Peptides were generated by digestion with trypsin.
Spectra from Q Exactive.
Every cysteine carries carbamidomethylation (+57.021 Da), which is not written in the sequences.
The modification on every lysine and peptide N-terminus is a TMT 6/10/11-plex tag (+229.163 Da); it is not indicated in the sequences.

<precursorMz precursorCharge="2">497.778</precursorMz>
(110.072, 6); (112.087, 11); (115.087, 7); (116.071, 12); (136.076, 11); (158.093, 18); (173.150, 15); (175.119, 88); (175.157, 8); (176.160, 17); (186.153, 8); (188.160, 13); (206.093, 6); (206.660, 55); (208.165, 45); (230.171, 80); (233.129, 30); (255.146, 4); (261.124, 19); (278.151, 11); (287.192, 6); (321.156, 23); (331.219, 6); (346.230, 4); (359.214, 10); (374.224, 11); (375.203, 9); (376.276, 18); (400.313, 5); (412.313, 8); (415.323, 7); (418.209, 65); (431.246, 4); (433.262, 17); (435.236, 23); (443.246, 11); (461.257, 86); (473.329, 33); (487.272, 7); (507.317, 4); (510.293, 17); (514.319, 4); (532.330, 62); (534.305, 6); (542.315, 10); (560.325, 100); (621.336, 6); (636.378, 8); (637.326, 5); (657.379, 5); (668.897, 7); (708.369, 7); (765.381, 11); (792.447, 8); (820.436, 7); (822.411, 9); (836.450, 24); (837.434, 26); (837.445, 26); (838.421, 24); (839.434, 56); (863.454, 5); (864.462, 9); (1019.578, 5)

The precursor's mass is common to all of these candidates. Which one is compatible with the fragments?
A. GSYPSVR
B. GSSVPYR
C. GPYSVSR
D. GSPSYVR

B, which is GSSVPYR. Matched ions (b and y): 6 for A, 11 for B, 4 for C and 6 for D.

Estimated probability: 99%
Interpreted peaks:
| m/z | ion |
|---|---|
| 112.087 | immonium R-NH3 |
| 136.076 | immonium Y |
| 158.093 | y1-NH3 |
| 175.119 | y1 |
| 230.171 | whole tag |
| 287.192 | b1 |
| 321.156 | y2-NH3 |
| 346.230 | a2 |
| 374.224 | b2 |
| 418.209 | y3-NH3 |
| 433.262 | a3 |
| 435.236 | y3 |
| 443.246 | b3-H2O |
| 461.257 | b3 |
| 532.330 | a4 |
| 534.305 | y4 |
| 542.315 | b4-H2O |
| 560.325 | b4 |
| 621.336 | y5 |
| 657.379 | b5 |
| 708.369 | y6 |
| 792.447 | a6 |
| 820.436 | b6 |